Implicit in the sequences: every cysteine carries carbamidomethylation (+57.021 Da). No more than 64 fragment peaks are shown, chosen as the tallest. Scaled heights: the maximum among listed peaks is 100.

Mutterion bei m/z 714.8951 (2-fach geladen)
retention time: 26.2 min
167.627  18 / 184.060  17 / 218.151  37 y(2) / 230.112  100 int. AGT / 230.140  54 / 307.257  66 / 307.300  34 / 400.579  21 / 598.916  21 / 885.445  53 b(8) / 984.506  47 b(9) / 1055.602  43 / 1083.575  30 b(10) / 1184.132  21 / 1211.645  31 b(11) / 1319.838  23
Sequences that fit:
* RIQEAGTEVVQAK, 90%
PTMs: none; Bond coverage: 4 of 12

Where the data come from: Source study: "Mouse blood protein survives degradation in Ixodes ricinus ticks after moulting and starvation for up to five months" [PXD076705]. The sample was taken from Ixodes ricinus. Conditions of this sample: material: whole tick protein extract (pooled ticks). The digestion used trypsin. Precursors were fragmented using HCD; instrument: Q Exactive HF.